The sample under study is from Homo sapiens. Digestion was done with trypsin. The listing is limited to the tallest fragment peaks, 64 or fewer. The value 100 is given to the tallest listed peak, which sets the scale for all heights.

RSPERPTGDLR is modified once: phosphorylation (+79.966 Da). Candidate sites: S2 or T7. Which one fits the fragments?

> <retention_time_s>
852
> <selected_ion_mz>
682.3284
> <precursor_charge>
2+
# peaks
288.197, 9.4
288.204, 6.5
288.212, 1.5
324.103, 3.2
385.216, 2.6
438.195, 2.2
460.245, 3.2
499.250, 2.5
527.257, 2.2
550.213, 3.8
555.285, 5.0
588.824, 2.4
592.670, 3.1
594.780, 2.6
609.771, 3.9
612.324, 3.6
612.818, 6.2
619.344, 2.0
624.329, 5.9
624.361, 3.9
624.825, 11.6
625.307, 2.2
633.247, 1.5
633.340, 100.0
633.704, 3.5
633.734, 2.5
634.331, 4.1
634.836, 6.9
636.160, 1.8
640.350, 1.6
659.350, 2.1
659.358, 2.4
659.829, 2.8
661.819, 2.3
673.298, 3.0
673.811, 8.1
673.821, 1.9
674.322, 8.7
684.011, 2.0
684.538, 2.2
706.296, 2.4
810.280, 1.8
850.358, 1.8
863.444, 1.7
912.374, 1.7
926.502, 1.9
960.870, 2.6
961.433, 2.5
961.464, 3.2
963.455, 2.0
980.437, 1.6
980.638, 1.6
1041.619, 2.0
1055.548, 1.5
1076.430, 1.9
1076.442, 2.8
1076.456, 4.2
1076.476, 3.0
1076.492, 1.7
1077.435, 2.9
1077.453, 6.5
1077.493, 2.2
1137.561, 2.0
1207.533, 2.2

The residue carrying it is S2: RS(ph)PERPTGDLR. The signal assigned to b2 at 324.103, b4 at 550.213 and b5 at 706.296 is compatible with S2 and not with T7.

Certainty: 98%
Annotation:
288.20: y2
324.10: b2
385.22: y3-H2O
460.25: y4
550.21: b4
555.29: y10-H3PO4²⁺
633.34: parent-H3PO4²⁺
640.35: y6-H2O
673.81: parent-NH3²⁺
706.30: b5
863.44: b8-H3PO4
961.43: b8
1076.46: b9
1207.53: y10